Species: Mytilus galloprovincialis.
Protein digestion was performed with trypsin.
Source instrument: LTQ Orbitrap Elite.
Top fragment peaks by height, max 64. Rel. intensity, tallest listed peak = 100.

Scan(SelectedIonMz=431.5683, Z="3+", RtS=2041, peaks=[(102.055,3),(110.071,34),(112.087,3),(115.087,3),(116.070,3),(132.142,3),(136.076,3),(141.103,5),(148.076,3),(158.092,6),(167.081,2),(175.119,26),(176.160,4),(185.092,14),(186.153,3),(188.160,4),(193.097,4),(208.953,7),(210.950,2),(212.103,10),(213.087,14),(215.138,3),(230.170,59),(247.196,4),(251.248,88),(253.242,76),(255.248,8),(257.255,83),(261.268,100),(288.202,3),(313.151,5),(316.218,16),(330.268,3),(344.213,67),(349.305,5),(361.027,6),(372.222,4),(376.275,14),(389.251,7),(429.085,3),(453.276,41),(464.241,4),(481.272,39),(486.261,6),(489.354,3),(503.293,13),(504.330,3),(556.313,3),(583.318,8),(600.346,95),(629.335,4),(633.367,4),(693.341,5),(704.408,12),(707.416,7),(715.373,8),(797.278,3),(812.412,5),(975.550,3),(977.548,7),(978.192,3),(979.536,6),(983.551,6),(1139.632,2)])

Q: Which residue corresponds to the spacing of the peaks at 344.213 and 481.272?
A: The gap is 137.059, which matches histidine (H), residue mass 137.059.

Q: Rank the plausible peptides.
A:
- [TMT6plex]-NHPDPNTLR | almost certain, 99%

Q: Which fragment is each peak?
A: 110.071 -> imm H, 112.087 -> imm R-NH3, 158.092 -> y1-NH3, 175.119 -> y1, 230.170 -> cleaved tag, 288.202 -> y2, 313.151 -> int. PNT, 316.218 -> a1, 344.213 -> b1, 372.222 -> y3-NH3, 389.251 -> y3, 453.276 -> a2, 464.241 -> b2-NH3, 481.272 -> b2, 503.293 -> y4, 583.318 -> y5-NH3, 600.346 -> y5, 715.373 -> y6

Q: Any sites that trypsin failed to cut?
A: Count: 0.

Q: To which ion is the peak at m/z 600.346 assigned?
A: m/z 600.346 = y5; the last 5 residues (PNTLR), charge 1+.

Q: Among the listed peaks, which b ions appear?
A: b1 and b2.

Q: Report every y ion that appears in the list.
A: y1, y2, y3, y4, y5 and y6.